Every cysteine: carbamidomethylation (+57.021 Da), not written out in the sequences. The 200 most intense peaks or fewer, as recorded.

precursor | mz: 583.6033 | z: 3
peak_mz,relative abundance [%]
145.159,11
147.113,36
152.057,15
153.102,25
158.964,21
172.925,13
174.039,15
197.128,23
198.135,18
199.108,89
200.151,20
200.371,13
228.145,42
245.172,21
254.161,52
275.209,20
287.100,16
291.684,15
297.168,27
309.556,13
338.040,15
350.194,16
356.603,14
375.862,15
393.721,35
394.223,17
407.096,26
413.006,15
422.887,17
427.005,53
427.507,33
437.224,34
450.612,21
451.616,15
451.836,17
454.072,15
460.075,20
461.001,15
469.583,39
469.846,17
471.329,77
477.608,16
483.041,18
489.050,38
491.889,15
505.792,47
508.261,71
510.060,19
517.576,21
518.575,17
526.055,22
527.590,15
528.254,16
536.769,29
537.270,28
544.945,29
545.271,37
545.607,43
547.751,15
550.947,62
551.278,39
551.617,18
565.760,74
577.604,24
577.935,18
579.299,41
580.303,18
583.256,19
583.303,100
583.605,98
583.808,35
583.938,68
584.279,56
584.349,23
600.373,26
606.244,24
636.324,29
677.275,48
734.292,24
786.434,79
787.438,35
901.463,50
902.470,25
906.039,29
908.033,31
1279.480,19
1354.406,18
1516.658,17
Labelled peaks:
y1 147.113
int(PV) 197.128
b2 254.161
y2 275.209
int(GND) 287.100
y5-H2O^2 291.684
b3-H2O 350.194
y7^2 393.721
y7^2 isotope 394.223
b4-H3PO4 437.224
y4 471.329
y9^2 508.261
y10-NH3^2 528.254
y10^2 536.769
y10^2 isotope 537.270
p-H3PO4^3 550.947
p-H3PO4^3 isotope 551.278
p-H3PO4^3 2nd isotope 551.617
p-H2O^3 577.604
p-H2O^3 isotope 577.935
b6-H3PO4 579.299
b6-H3PO4 isotope 580.303
p^3 583.605
p^3 isotope 583.938
p^3 2nd isotope 584.279
y5 600.373
b5 606.244
b7-H3PO4 636.324
b6 677.275
b7 734.292
y7 786.434
y7 isotope 787.438
y8 901.463
y8 isotope 902.470
Proposed sequence: RPNS(+79.97)AAGNDGEEPVKK
Est. probability: 99%
Other contenders: n/a
Calculated mass: 1747.7890 Da | Precursor mass error: -0.6 ppm | Measured neutral mass: 1747.788 Da | Residues the ladder does not order: R1-P2, N3-A5, G10-E11, P13-V14

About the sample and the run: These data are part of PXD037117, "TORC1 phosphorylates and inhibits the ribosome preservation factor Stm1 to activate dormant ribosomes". The study's record names Saccharomyces cerevisiae and Homo sapiens. The peptides were measured on Orbitrap Fusion Lumos.